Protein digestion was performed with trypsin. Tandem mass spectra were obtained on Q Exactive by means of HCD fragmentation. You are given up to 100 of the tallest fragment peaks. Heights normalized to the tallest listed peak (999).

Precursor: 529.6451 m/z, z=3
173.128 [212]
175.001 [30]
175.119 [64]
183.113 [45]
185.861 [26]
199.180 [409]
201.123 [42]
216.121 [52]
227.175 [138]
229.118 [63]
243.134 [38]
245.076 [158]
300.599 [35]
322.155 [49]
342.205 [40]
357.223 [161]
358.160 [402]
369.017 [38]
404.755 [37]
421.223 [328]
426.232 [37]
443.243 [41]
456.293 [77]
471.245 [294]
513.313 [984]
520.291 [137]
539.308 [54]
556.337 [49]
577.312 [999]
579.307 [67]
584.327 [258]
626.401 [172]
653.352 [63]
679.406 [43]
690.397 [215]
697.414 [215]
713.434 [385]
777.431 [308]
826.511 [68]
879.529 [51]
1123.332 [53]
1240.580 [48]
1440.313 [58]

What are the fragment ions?
577.312 -> y5; 513.313 -> y5-CH4SO; 199.180 -> a2; 358.160 -> int. LDE; 713.434 -> y7-CH4SO; 421.223 -> y3; 777.431 -> y7; 471.245 -> int. LLDE; 584.327 -> b5; 697.414 -> b6; 690.397 -> y6; 173.128 -> int. LS-CO; 626.401 -> y6-CH4SO; 357.223 -> y3-CH4SO; 245.076 -> int. DE; 227.175 -> b2; 520.291 -> y4; 456.293 -> y4-CH4SO; 826.511 -> y8-CH4SO; 175.119 -> y1; 229.118 -> int. LD; 322.155 -> y2; 556.337 -> a5; 183.113 -> int. LS-H2O; 679.406 -> b6-H2O; 201.123 -> int. LS; 243.134 -> int. EL

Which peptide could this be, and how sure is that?
1. LLLDELLSLGVVM[Oxidation]R | secure, 99%

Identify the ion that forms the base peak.
m/z 577.312 is identified as y5, representing the last 5 residues (GVVMR), charge 1+.